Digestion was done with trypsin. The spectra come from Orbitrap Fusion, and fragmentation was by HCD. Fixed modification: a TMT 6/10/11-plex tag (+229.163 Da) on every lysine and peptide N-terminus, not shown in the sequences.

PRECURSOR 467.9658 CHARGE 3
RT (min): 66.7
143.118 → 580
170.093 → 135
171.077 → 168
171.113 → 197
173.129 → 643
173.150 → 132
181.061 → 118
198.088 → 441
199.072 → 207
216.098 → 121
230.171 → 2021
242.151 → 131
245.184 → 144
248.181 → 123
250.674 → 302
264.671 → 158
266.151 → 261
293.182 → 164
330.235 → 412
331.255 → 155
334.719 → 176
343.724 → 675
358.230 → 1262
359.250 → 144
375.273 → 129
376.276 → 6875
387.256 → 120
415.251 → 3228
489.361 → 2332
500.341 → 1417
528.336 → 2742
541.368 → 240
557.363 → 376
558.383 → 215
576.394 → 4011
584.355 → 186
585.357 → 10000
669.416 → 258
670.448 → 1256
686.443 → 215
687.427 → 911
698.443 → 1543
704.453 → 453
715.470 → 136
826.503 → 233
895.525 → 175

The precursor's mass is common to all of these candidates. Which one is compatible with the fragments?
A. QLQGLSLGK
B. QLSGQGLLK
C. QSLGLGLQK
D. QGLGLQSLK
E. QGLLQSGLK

Select D (QGLGLQSLK). Count of matched b and y ions: 2 for A, 5 for B, 2 for C, 11 for D and 6 for E.

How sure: secure, 99%
Marked peaks:
  143.118 internal-GL-CO
  171.113 internal-GL
  198.088 internal-QS-H2O
  216.098 internal-QS
  230.171 tag ion
  242.151 internal-LQ
  245.184 y2^2
  330.235 a1
  343.724 y4-H2O^2
  358.230 b1
  359.250 y1-NH3
  376.276 y1
  387.256 a2
  415.251 b2
  489.361 y2
  500.341 a3
  528.336 b3
  557.363 a4
  558.383 y3-H2O
  576.394 y3
  585.357 b4
  670.448 a5
  686.443 y4-H2O
  687.427 y4-NH3
  698.443 b5
  704.453 y4
  826.503 b6
  895.525 b7-H2O